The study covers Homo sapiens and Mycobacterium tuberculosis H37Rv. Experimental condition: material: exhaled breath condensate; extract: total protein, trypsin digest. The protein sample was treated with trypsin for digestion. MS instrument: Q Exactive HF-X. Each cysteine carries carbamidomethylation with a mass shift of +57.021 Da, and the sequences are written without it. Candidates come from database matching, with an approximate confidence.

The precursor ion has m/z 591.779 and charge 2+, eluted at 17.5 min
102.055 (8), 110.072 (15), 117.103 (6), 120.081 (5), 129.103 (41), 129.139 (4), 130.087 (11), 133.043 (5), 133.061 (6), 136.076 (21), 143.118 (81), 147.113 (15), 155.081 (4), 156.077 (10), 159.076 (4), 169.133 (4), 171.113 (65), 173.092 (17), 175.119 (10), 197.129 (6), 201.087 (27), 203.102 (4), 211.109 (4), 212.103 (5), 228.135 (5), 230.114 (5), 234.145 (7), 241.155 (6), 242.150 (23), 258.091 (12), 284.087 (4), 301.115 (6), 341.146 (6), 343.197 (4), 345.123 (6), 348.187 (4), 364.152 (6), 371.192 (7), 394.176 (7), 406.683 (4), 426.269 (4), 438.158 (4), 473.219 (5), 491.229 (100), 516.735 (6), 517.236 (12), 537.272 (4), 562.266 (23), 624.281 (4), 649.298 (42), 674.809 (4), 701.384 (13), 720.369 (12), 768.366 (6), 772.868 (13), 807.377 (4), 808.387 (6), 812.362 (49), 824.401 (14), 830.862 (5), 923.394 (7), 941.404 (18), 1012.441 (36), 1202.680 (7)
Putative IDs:
  AVAEYSAPCSK - 0.99
PTMs: only the fixed ones
Formula: C50H79N13O18S
Monoisotopic mass: 1181.5387 Da
Backbone bonds with an ion: 9 of 10
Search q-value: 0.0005
From protein: Alpha-2-macroglobulin (A2M, Q7SIH1)
Residues: 1495-1505
Species: Bos taurus
Measured neutral mass: 1181.543 Da
Fragment matches: {"102.06": "Imm-E", "129.10": "y1-H2O", "130.09": "y1-NH3", "133.04": "Imm-C(cam)", "136.08": "Imm-Y", "143.12": "a2", "147.11": "y1", "159.08": "internal SA", "171.11": "b2", "173.09": "internal AE-CO", "201.09": "internal AE", "234.15": "y2", "242.15": "b3", "258.09": "internal PC", "343.20": "a4", "345.12": "internal PCS", "364.15": "internal AEY", "371.19": "b4", "394.18": "y3", "406.68": "y7 2+", "473.22": "y4-H2O", "491.23": "y4", "562.27": "y5", "649.30": "y6", "812.36": "y7", "923.39": "y8-H2O", "941.40": "y8", "1012.44": "y9"}